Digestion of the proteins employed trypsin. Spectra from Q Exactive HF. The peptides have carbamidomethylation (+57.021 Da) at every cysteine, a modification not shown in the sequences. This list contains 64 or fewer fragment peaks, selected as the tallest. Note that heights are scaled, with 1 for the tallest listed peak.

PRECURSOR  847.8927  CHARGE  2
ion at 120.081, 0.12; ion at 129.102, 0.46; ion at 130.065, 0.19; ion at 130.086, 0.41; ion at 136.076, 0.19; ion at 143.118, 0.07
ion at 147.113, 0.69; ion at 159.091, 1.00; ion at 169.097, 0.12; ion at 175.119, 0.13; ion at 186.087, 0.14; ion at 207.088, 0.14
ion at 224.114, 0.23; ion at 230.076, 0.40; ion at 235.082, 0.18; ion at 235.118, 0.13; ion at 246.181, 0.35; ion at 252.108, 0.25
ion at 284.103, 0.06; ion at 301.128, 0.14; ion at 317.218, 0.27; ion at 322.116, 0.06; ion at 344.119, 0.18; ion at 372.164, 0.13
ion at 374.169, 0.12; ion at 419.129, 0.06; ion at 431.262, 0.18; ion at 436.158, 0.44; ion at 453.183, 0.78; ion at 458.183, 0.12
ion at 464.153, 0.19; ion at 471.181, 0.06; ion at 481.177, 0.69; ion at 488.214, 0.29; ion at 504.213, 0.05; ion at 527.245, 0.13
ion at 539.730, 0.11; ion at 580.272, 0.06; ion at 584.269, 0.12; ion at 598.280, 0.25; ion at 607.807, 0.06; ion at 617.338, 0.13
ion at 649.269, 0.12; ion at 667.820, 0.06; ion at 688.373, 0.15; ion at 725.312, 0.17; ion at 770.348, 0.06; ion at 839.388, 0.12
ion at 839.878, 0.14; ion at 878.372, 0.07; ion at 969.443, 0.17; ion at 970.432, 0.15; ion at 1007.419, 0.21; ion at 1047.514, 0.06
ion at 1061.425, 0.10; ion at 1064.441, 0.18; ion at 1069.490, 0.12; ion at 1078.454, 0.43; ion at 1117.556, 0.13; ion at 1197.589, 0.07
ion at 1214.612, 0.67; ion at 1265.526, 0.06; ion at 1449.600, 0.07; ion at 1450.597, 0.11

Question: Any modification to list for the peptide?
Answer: None to report.

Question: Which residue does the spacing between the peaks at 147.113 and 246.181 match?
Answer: gap=99.068; residue=valine (V); residue mass=99.068

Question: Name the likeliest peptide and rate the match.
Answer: NDNHPATQEAWNAVK
Match confidence: 90%

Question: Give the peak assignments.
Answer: 159.091 is immonium W, 453.183 is a_4, 481.177 is b_4, 147.113 is y_1, 1214.612 is y_11, 129.102 is y_1-H2O, 1078.454 is b_10, 130.086 is y_1-NH3, 230.076 is b_2, 246.181 is y_2, 317.218 is y_3, 252.108 is internal-NH, 598.280 is internal-PATQEA, 224.114 is internal-NH-CO, 1007.419 is b_9, 464.153 is b_4-NH3, 344.119 is b_3, 431.262 is y_4, 725.312 is b_13++, 688.373 is y_6, 301.128 is internal-WN, 186.087 is internal-NA, 1117.556 is y_10, 527.245 is internal-PATQE, 235.118 is internal-HP, 617.338 is y_5, 372.164 is internal-AWN, 649.269 is b_6, 839.388 is prec-NH3++, 169.097 is internal-PA, 1450.597 is b_13 iso1, 539.730 is b_10++, 1061.425 is b_10-NH3, 878.372 is b_8, 1449.600 is b_13, 1197.589 is y_11-NH3, 667.820 is y_12-NH3++, 607.807 is y_11++, 504.213 is b_9++

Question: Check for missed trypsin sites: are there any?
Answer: No, none.

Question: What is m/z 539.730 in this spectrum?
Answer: What appears at m/z 539.730 is b_10++, namely the first 10 residues (NDNHPATQEA), charge 2+.

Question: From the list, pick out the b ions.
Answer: b2, b3, b4, b6, b8, b9, b10 and b13.

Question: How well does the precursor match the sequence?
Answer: The expected m/z is 847.8977, making the error -5.9 ppm.